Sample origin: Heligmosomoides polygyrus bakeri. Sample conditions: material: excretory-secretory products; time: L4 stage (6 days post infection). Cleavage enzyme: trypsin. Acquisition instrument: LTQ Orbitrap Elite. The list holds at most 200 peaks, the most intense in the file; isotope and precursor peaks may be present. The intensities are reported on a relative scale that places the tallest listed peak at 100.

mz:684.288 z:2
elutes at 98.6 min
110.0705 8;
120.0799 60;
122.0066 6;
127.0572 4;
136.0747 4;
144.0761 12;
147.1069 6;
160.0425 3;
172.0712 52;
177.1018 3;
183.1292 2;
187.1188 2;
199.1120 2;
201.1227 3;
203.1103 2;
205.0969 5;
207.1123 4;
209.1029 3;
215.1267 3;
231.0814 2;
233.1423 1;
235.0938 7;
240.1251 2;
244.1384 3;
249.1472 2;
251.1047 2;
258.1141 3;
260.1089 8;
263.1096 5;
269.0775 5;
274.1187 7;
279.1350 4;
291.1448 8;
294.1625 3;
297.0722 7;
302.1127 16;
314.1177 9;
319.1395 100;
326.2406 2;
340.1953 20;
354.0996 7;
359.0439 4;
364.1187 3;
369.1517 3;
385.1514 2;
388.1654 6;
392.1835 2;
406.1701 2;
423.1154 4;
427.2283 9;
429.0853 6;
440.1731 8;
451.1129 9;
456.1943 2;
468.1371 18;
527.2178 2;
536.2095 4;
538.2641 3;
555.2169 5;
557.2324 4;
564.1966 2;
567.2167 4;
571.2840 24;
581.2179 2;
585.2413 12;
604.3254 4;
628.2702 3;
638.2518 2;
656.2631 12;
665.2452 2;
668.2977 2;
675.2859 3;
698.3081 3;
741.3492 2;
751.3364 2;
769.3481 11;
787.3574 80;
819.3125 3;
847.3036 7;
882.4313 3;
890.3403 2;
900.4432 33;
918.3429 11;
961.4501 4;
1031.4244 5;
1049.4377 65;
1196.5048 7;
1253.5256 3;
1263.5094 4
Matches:
* NGFC[+45.9877]ITDGSSHAL | confident, 99%
Modifications: methylthio (MMTS) blocking on C4 | Backbone bonds with an ion: 8 of 12 | Taxon: Heligmosomoides polygyrus | Neutral mass: 1366.561 Da | Cleavage: one end was not made by the enzyme | Order not shown by the fragments: T6-D7, G8-S9, H11-L13
Explained peaks: y_3 +HAL = 340.1953, y_4 +S = 427.2283, y_6 +GS = 571.2840, y_8 +TD = 787.3574, y_9 +I = 900.4432, y_10 +C[+45.9877] = 1049.4377, y_11 +F = 1196.5048, y_12 +G = 1253.5256, b_2 +NG = 172.0712, b_3 +F = 319.1395, b_4 +C[+45.9877] = 468.1371, b_5 +I = 581.2179, y_7-H2O = 668.2977, y_8-H2O = 769.3481, y_9-H2O = 882.4313, y_10-H2O = 1031.4244, b_3-NH3 = 302.1127, b_4-NH3 = 451.1129, b_5-NH3 = 564.1966, b_6-NH3 = 665.2452, a_2 = 144.0761, a_3 = 291.1448, prec-H2O^2 = 675.2859, int(GF-CO) = 177.1018, int(GF) = 205.0969, int(HA) = 209.1029, int(FC[+45.9877]-CO) = 269.0775, int(FC[+45.9877]) = 297.0722, int(GSSH) = 369.1517, imm H = 110.0705, imm F = 120.0799